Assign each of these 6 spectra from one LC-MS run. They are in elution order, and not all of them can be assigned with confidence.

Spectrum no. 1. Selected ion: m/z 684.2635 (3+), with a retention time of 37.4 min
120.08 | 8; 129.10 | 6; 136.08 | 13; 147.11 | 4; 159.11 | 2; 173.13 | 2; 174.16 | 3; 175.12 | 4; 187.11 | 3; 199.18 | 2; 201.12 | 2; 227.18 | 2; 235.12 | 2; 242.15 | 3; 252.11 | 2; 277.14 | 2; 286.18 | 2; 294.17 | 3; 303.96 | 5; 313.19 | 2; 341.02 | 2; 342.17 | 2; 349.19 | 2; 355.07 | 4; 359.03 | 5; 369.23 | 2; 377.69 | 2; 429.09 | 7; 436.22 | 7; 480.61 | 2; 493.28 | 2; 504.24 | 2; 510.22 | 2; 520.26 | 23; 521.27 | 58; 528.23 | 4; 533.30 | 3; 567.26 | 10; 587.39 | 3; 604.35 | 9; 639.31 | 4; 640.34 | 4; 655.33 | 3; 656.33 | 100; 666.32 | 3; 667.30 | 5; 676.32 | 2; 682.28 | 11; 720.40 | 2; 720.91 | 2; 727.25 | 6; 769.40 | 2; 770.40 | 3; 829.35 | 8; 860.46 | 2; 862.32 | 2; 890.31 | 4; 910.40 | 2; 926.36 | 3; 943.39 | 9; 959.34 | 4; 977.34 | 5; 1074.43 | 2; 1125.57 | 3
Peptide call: GGHMDDGGYSMNFN[+0.9840]MSSSR (confidence 99%)
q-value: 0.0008 | Measured neutral mass: 2049.769 Da
Assigned peaks:
120.08 | 8 [immonium F]; 129.10 | 6 [none]; 136.08 | 13 [immonium Y]; 147.11 | 4 [none]; 159.11 | 2 [none]; 173.13 | 2 [none]; 174.16 | 3 [none]; 175.12 | 4 [y1]; 187.11 | 3 [none]; 199.18 | 2 [none]; 201.12 | 2 [none]; 227.18 | 2 [none]; 235.12 | 2 [none]; 242.15 | 3 [none]; 252.11 | 2 [b3]; 277.14 | 2 [none]; 286.18 | 2 [none]; 294.17 | 3 [none]; 303.96 | 5 [none]; 313.19 | 2 [none]; 341.02 | 2 [none]; 342.17 | 2 [none]; 349.19 | 2 [y3]; 355.07 | 4 [none]; 359.03 | 5 [none]; 369.23 | 2 [none]; 377.69 | 2 [none]; 429.09 | 7 [none]; 436.22 | 7 [y4]; 480.61 | 2 [none]; 493.28 | 2 [none]; 504.24 | 2 [none]; 510.22 | 2 [none]; 520.26 | 23 [none]; 521.27 | 58 [none]; 528.23 | 4 [none]; 533.30 | 3 [none]; 567.26 | 10 [y5]; 587.39 | 3 [none]; 604.35 | 9 [none]; 639.31 | 4 [none]; 640.34 | 4 [none]; 655.33 | 3 [none]; 656.33 | 100 [none]; 666.32 | 3 [none]; 667.30 | 5 [none]; 676.32 | 2 [none]; 682.28 | 11 [y6]; 720.40 | 2 [none]; 720.91 | 2 [none]; 727.25 | 6 [b8]; 769.40 | 2 [none]; 770.40 | 3 [none]; 829.35 | 8 [y7]; 860.46 | 2 [none]; 862.32 | 2 [a9]; 890.31 | 4 [b9]; 910.40 | 2 [none]; 926.36 | 3 [y8-17]; 943.39 | 9 [y8]; 959.34 | 4 [b10-18]; 977.34 | 5 [b10]; 1074.43 | 2 [y9]; 1125.57 | 3 [none]

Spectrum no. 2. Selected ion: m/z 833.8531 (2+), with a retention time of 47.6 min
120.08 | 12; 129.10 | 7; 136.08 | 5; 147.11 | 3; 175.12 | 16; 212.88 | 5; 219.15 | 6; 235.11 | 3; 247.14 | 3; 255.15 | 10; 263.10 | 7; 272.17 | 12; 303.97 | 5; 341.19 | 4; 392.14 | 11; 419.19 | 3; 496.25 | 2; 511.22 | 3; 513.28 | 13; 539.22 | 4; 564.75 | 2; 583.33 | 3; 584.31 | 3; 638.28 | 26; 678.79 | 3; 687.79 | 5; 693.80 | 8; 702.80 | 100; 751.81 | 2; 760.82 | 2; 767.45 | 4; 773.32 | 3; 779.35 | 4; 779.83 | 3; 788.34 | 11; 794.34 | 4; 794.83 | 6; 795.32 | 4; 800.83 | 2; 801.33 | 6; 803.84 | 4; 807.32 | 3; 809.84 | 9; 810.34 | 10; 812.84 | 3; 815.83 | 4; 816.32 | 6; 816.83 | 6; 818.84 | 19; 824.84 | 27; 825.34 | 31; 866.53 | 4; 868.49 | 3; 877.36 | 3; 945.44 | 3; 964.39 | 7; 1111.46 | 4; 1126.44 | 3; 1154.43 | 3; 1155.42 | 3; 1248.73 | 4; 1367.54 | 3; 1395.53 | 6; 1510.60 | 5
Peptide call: unassigned
Measured neutral mass: 1665.692 Da

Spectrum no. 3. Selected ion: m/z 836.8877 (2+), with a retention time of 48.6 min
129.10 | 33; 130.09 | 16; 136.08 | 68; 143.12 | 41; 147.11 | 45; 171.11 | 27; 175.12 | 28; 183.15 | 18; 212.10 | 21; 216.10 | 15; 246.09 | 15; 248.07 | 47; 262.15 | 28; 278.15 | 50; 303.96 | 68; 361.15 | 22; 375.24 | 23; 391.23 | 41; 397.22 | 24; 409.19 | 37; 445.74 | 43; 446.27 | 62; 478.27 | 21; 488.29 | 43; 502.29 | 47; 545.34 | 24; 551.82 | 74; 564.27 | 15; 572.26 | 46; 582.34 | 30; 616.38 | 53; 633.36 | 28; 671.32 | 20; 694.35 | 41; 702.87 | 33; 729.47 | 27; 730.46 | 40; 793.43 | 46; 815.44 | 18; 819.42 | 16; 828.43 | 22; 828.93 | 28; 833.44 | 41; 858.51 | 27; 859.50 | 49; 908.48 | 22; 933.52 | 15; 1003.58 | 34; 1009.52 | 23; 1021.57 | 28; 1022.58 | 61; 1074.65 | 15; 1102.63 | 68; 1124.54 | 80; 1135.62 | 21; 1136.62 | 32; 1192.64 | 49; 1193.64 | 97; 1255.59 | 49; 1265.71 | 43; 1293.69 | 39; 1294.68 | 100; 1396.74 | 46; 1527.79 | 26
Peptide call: GISC[+57.0215]MN[+0.9840]TTLSESPFK (confidence 99%)
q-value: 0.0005 | Source protein: Inorganic pyrophosphatase (PPA1, Q15181) | Organism: Homo sapiens | Measured neutral mass: 1671.761 Da
Assigned peaks:
129.10 | 33 [y1-18]; 130.09 | 16 [y1-17]; 136.08 | 68 [none]; 143.12 | 41 [a2]; 147.11 | 45 [y1]; 171.11 | 27 [b2]; 175.12 | 28 [none]; 183.15 | 18 [none]; 212.10 | 21 [none]; 216.10 | 15 [none]; 246.09 | 15 [none]; 248.07 | 47 [none]; 262.15 | 28 [none]; 278.15 | 50 [none]; 303.96 | 68 [none]; 361.15 | 22 [none]; 375.24 | 23 [none]; 391.23 | 41 [y3]; 397.22 | 24 [none]; 409.19 | 37 [none]; 445.74 | 43 [none]; 446.27 | 62 [none]; 478.27 | 21 [y4]; 488.29 | 43 [none]; 502.29 | 47 [none]; 545.34 | 24 [none]; 551.82 | 74 [none]; 564.27 | 15 [none]; 572.26 | 46 [none]; 582.34 | 30 [none]; 616.38 | 53 [none]; 633.36 | 28 [none]; 671.32 | 20 [none]; 694.35 | 41 [y6]; 702.87 | 33 [none]; 729.47 | 27 [none]; 730.46 | 40 [none]; 793.43 | 46 [none]; 815.44 | 18 [none]; 819.42 | 16 [none]; 828.43 | 22 [none]; 828.93 | 28 [none]; 833.44 | 41 [none]; 858.51 | 27 [none]; 859.50 | 49 [none]; 908.48 | 22 [y8]; 933.52 | 15 [none]; 1003.58 | 34 [none]; 1009.52 | 23 [y9]; 1021.57 | 28 [none]; 1022.58 | 61 [none]; 1074.65 | 15 [none]; 1102.63 | 68 [none]; 1124.54 | 80 [y10]; 1135.62 | 21 [none]; 1136.62 | 32 [none]; 1192.64 | 49 [none]; 1193.64 | 97 [none]; 1255.59 | 49 [y11]; 1265.71 | 43 [none]; 1293.69 | 39 [none]; 1294.68 | 100 [none]; 1396.74 | 46 [none]; 1527.79 | 26 [none]

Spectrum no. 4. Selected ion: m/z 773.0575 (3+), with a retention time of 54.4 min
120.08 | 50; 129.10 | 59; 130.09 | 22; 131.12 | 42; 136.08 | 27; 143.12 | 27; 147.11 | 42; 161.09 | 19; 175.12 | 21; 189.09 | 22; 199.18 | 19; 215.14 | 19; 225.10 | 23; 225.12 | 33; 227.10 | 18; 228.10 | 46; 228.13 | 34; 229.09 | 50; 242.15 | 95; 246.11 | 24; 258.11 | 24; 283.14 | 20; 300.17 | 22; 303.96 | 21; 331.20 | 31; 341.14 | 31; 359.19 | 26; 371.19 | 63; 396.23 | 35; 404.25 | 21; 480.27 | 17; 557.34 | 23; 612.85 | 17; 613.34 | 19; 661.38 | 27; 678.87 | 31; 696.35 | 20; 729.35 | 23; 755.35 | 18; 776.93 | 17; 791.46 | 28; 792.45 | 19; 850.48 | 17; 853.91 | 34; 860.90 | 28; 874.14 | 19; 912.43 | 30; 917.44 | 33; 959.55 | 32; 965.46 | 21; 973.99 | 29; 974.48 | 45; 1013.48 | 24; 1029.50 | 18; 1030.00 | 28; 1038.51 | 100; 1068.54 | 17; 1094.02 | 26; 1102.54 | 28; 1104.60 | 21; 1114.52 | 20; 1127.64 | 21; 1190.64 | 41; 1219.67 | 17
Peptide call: IQEIIEQLDVTTSEYEKEK with a sodium ion in place of a proton (+21.982 Da); the site is not settled (confidence 90%)
Source protein: 60 kDa heat shock protein, mitochondrial (HSPD1, P10809) | Organism: Homo sapiens | Measured neutral mass: 2316.151 Da
Assigned peaks:
120.08 | 50 [none]; 129.10 | 59 [y1-18]; 130.09 | 22 [y1-17]; 131.12 | 42 [none]; 136.08 | 27 [immonium Y]; 143.12 | 27 [none]; 147.11 | 42 [y1]; 161.09 | 19 [none]; 175.12 | 21 [none]; 189.09 | 22 [none]; 199.18 | 19 [none]; 215.14 | 19 [none]; 225.10 | 23 [none]; 225.12 | 33 [b2-17]; 227.10 | 18 [none]; 228.10 | 46 [none]; 228.13 | 34 [none]; 229.09 | 50 [none]; 242.15 | 95 [b2]; 246.11 | 24 [none]; 258.11 | 24 [none]; 283.14 | 20 [none]; 300.17 | 22 [none]; 303.96 | 21 [none]; 331.20 | 31 [none]; 341.14 | 31 [none]; 359.19 | 26 [none]; 371.19 | 63 [b3]; 396.23 | 35 [none]; 404.25 | 21 [y3]; 480.27 | 17 [none]; 557.34 | 23 [none]; 612.85 | 17 [none]; 613.34 | 19 [none]; 661.38 | 27 [none]; 678.87 | 31 [none]; 696.35 | 20 [y5]; 729.35 | 23 [none]; 755.35 | 18 [none]; 776.93 | 17 [none]; 791.46 | 28 [none]; 792.45 | 19 [none]; 850.48 | 17 [none]; 853.91 | 34 [none]; 860.90 | 28 [y14^2+]; 874.14 | 19 [none]; 912.43 | 30 [y7]; 917.44 | 33 [y15^2+]; 959.55 | 32 [none]; 965.46 | 21 [y16-17^2+]; 973.99 | 29 [y16^2+]; 974.48 | 45 [none]; 1013.48 | 24 [y8]; 1029.50 | 18 [y17-18^2+]; 1030.00 | 28 [y17-17^2+]; 1038.51 | 100 [y17^2+]; 1068.54 | 17 [none]; 1094.02 | 26 [y18-17^2+]; 1102.54 | 28 [y18^2+]; 1104.60 | 21 [none]; 1114.52 | 20 [y9]; 1127.64 | 21 [none]; 1190.64 | 41 [none]; 1219.67 | 17 [none]

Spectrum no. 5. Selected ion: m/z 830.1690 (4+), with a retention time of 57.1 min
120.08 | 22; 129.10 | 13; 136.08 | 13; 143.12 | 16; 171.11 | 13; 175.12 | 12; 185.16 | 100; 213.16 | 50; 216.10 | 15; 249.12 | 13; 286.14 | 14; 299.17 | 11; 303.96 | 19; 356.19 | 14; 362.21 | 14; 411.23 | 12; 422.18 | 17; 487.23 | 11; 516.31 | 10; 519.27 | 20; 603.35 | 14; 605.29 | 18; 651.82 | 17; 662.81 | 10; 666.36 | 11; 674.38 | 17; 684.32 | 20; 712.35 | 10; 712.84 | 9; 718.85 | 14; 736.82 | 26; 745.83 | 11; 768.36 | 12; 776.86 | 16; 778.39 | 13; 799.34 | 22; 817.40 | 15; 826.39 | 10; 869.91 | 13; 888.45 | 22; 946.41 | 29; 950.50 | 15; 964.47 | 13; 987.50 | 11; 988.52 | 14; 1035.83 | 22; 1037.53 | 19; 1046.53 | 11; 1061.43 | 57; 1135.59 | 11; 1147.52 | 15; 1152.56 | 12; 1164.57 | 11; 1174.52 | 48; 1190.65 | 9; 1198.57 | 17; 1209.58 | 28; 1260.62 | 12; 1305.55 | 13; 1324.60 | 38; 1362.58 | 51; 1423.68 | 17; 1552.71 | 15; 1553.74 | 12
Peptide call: LVSQTGPVHAPIFTMSVEVDGN[+0.9840]SFEASGPSKK (confidence 90%)
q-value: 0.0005 | Source protein: Interleukin enhancer-binding factor 3 (ILF3, Q12906) | Organism: Homo sapiens | Measured neutral mass: 3316.647 Da
Assigned peaks:
120.08 | 22 [immonium F]; 129.10 | 13 [y1-18]; 136.08 | 13 [none]; 143.12 | 16 [none]; 171.11 | 13 [none]; 175.12 | 12 [none]; 185.16 | 100 [a2]; 213.16 | 50 [b2]; 216.10 | 15 [int(SQ)]; 249.12 | 13 [int(FT)]; 286.14 | 14 [none]; 299.17 | 11 [none]; 303.96 | 19 [none]; 356.19 | 14 [none]; 362.21 | 14 [int(IFT)]; 411.23 | 12 [none]; 422.18 | 17 [none]; 487.23 | 11 [none]; 516.31 | 10 [y5]; 519.27 | 20 [y10^2+]; 603.35 | 14 [y6]; 605.29 | 18 [y12^2+]; 651.82 | 17 [none]; 662.81 | 10 [y13^2+]; 666.36 | 11 [b7-17]; 674.38 | 17 [y7]; 684.32 | 20 [none]; 712.35 | 10 [y14^2+]; 712.84 | 9 [none]; 718.85 | 14 [none]; 736.82 | 26 [none]; 745.83 | 11 [none]; 768.36 | 12 [y15-17^2+]; 776.86 | 16 [y15^2+]; 778.39 | 13 [none]; 799.34 | 22 [none]; 817.40 | 15 [y16-18^2+]; 826.39 | 10 [y16^2+]; 869.91 | 13 [y17^2+]; 888.45 | 22 [none]; 946.41 | 29 [none]; 950.50 | 15 [y9]; 964.47 | 13 [none]; 987.50 | 11 [none]; 988.52 | 14 [b19-18^2+]; 1035.83 | 22 [y30^3+]; 1037.53 | 19 [y10]; 1046.53 | 11 [b20-17^2+]; 1061.43 | 57 [none]; 1135.59 | 11 [none]; 1147.52 | 15 [none]; 1152.56 | 12 [y11]; 1164.57 | 11 [y22^2+]; 1174.52 | 48 [none]; 1190.65 | 9 [none]; 1198.57 | 17 [none]; 1209.58 | 28 [y12]; 1260.62 | 12 [none]; 1305.55 | 13 [none]; 1324.60 | 38 [y13]; 1362.58 | 51 [none]; 1423.68 | 17 [y14]; 1552.71 | 15 [y15]; 1553.74 | 12 [none]

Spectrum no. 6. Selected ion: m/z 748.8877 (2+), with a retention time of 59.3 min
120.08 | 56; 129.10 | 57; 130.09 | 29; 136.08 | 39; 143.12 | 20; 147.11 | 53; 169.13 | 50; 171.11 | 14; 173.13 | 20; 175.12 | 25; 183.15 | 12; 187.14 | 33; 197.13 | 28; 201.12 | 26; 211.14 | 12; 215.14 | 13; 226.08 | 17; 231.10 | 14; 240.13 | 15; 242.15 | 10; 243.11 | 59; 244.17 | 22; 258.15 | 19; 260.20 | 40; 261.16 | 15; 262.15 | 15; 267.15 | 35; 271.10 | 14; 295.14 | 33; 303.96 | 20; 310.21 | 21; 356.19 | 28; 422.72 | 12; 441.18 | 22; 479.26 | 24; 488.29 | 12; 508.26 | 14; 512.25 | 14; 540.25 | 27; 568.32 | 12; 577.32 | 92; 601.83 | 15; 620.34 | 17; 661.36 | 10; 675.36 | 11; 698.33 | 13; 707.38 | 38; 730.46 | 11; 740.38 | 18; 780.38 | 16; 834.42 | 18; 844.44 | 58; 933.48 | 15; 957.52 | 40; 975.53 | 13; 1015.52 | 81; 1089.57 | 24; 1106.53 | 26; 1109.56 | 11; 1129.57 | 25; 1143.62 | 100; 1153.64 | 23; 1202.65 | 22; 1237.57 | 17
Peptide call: C[+39.9949]SIPVLHSSAAMLK (confidence 70%)
Measured neutral mass: 1495.761 Da
Assigned peaks:
120.08 | 56 [none]; 129.10 | 57 [y1-18]; 130.09 | 29 [y1-17]; 136.08 | 39 [none]; 143.12 | 20 [none]; 147.11 | 53 [y1]; 169.13 | 50 [none]; 171.11 | 14 [none]; 173.13 | 20 [none]; 175.12 | 25 [none]; 183.15 | 12 [none]; 187.14 | 33 [none]; 197.13 | 28 [none]; 201.12 | 26 [none]; 211.14 | 12 [none]; 215.14 | 13 [none]; 226.08 | 17 [none]; 231.10 | 14 [none]; 240.13 | 15 [none]; 242.15 | 10 [none]; 243.11 | 59 [none]; 244.17 | 22 [none]; 258.15 | 19 [none]; 260.20 | 40 [y2]; 261.16 | 15 [none]; 262.15 | 15 [none]; 267.15 | 35 [none]; 271.10 | 14 [none]; 295.14 | 33 [none]; 303.96 | 20 [none]; 310.21 | 21 [int(IPV)]; 356.19 | 28 [none]; 422.72 | 12 [y8^2+]; 441.18 | 22 [b4]; 479.26 | 24 [y9^2+]; 488.29 | 12 [none]; 508.26 | 14 [none]; 512.25 | 14 [a5]; 540.25 | 27 [b5]; 568.32 | 12 [y11-18^2+]; 577.32 | 92 [y11^2+]; 601.83 | 15 [none]; 620.34 | 17 [y6]; 661.36 | 10 [none]; 675.36 | 11 [none]; 698.33 | 13 [none]; 707.38 | 38 [y7]; 730.46 | 11 [none]; 740.38 | 18 [precursor-17^2+]; 780.38 | 16 [none]; 834.42 | 18 [none]; 844.44 | 58 [y8]; 933.48 | 15 [none]; 957.52 | 40 [y9]; 975.53 | 13 [none]; 1015.52 | 81 [none]; 1089.57 | 24 [none]; 1106.53 | 26 [b11]; 1109.56 | 11 [none]; 1129.57 | 25 [none]; 1143.62 | 100 [none]; 1153.64 | 23 [y11]; 1202.65 | 22 [none]; 1237.57 | 17 [b12]

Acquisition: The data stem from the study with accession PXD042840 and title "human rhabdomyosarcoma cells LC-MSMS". The specimen is from Homo sapiens. Sample details: strain: RD cell line; EV-A71 strain H; material: cells; medium: DMEM with 2% FBS; treatment: EV-A71 infection + vehicle (PBS); dose: MOI 0.01; time: 24 h. The peptides come from proteins digested with trypsin. The mass spectrometer used was Q Exactive HF, with HCD as the fragmentation method.